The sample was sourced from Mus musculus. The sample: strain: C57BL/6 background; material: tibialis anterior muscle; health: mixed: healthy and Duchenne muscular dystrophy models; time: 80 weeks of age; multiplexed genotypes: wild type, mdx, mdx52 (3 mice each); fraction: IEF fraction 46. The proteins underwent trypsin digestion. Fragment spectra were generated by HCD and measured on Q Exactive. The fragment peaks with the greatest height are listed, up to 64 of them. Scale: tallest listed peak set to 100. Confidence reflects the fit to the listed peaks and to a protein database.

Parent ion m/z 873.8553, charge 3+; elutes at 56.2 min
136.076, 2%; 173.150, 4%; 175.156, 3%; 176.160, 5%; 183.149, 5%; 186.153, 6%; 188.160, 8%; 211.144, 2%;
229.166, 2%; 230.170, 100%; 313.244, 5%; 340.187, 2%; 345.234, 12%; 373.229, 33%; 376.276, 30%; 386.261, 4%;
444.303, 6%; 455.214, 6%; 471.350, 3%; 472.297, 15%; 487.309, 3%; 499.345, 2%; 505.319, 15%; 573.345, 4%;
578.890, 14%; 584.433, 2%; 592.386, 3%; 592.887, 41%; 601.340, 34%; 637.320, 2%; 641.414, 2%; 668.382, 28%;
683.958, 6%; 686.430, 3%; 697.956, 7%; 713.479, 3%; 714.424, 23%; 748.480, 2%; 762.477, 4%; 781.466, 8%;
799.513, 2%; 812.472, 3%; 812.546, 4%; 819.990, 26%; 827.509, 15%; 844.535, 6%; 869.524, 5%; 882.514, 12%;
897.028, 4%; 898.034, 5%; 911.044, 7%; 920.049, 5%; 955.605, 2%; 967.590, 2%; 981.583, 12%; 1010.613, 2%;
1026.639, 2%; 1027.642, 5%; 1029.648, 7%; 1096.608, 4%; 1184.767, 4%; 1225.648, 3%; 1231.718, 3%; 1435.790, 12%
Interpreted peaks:
ion	m/z
y1	376.276
y2	505.319
y3	668.382
y4	781.466
y5	882.514
y6	981.583
y7	1096.608
y8	1225.648
y10	1435.790
y11++	897.028
b1	373.229
b2	472.297
b3	601.340
b4	714.424
b5	827.509
b6	1184.767
b6++	592.887
b7++	641.414
b8++	697.956
b9++	762.477
b10++	819.990
b11++	869.524
b12++	920.049
y2-H2O	487.309
b12-H2O++	911.044
b13-H2O++	967.590
a1	345.234
a2	444.303
a3	573.345
a4	686.430
a5	799.513
internal PI-CO	183.149
internal PI	211.144
internal PIE	340.187
internal PIED	455.214
internal LK(+229.16)	471.350
internal LLK(+229.16)	584.433
internal ELLK(+229.16)	713.479
immonium Y	136.076
cleaved tag	230.170
First choice: (+229.16)-E(+14.02)VELLK(+229.16)PIEDVTIYEK(+229.16) 90%
Molecular formula: C113[13C]12H206N21[15N]3O35 | Monoisotopic mass: 2618.5391 Da | Precursor mass error: +1.9 ppm | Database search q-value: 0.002 | From protein: Titin (Ttn, A2ASS6) | Residues: 13185-13200 | Protein's organism: Mus musculus | Precursor neutral mass: 2618.544 Da | Order not fixed by the main ion series: none